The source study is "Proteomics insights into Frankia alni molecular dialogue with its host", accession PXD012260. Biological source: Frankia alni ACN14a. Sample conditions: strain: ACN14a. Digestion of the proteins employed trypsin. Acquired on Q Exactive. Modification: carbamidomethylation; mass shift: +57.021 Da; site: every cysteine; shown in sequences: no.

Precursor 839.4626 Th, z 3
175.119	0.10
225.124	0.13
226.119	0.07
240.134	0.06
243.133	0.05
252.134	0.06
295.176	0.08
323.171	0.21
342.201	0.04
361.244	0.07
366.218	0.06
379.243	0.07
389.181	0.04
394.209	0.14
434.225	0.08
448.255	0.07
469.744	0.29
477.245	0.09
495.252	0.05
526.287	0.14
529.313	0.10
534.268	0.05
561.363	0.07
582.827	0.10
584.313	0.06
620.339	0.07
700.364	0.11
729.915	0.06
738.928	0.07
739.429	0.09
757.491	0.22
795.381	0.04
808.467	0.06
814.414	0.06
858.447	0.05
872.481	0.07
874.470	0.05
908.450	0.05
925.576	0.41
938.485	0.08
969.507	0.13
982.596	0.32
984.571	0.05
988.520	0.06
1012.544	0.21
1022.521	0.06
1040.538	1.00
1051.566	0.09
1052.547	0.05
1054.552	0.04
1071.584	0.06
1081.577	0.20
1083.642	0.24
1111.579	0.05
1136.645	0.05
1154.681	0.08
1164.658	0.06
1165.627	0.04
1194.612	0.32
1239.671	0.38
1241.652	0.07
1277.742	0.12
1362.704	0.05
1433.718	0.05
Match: [Acetyl]-TVVDSRPTAAPGPAATGPAPVTVTLK (99%)
Calculated monoisotopic mass: 2515.3646 Da | Cleavages seen: 13 of 25 | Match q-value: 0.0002 | Protein: Succinate dehydrogenase iron-sulfur subunit (sdhB, Q0RRH0) | Protein positions: 2-27 | Taxon: Frankia alni | Order taken from the database: T1-V2, D4-R6, P7-A9, P11-G12, P13-A14, P18-A19, P20-V21, T22-V23, T24-K26
Interpreted peaks:
* 225.124 = b2-18
* 226.119 = APG internal
* 240.134 = AAP internal
* 243.133 = b2
* 252.134 = PGP internal
* 323.171 = APGP internal
* 342.201 = b3
* 361.244 = y3
* 379.243 = y7^2
* 394.209 = PGPAA internal
* 561.363 = y5
* 700.364 = b6
* 729.915 = y16-18^2
* 738.928 = y16^2
* 739.429 = y16^2+i
* 757.491 = y7
* 925.576 = y9
* 969.507 = b9
* 982.596 = y10
* 1012.544 = a10
* 1022.521 = b10-18
* 1040.538 = b10
* 1083.642 = y11
* 1154.681 = y12
* 1194.612 = b12
* 1362.704 = b14
* 1433.718 = b15